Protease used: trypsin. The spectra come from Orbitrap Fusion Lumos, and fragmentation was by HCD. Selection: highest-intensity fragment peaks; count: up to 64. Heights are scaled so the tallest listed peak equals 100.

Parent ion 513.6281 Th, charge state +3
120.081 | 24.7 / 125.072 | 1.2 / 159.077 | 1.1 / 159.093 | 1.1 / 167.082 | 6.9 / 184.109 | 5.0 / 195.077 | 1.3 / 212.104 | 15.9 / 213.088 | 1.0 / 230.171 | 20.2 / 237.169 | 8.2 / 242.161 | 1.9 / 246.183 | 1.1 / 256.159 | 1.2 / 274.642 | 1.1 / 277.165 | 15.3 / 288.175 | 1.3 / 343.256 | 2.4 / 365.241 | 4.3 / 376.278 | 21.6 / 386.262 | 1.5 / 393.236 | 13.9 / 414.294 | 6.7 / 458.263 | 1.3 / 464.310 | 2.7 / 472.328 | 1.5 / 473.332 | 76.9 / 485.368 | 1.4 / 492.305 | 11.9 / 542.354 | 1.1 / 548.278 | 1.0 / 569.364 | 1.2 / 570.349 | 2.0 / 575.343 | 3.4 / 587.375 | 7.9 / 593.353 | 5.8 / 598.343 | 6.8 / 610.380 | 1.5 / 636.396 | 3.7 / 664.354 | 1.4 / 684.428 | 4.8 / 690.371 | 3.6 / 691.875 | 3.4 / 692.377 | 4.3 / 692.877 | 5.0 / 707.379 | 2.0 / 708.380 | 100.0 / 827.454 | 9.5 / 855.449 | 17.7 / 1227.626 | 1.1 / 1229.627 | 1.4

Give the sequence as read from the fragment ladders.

Precursor neutral mass is 1537.862 Da (m/z 513.6281, charge state 3+).

y ladder from the C-terminus, baseline water + proton = 19.018:
y1 376.278: +357.260 = K(+229.16)
y2 473.332: +97.054 = P
y3 587.375: +114.043 = N
y4 684.428: +97.053 = P
From the end of the y ladder to the whole peptide (MH+): 854.44 = a gap that this step does not resolve

b series (read from the N-terminus; start 1.007, a proton):
b1 393.236: +392.229 = Y with the terminal +229.16
b2 492.305: +99.069 = V
b3 593.353: +101.048 = T
b4 708.380: +115.027 = D
b5 855.449: +147.069 = F

For the matched peptide, [+229.1629]-YVTDFPNPK[+229.1629], the calculated mass is 1537.855 Da.

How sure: confident
Peaks accounted for:
120.081 → imm F
184.109 → int. PN-CO
212.104 → int. PN
230.171 → tag ion
237.169 → y2++
365.241 → a1
376.278 → y1
393.236 → b1
464.310 → a2
473.332 → y2
492.305 → b2
569.364 → y3-H2O
570.349 → y3-NH3
575.343 → b3-H2O
587.375 → y3
593.353 → b3
684.428 → y4
690.371 → b4-H2O
708.380 → b4
827.454 → a5
855.449 → b5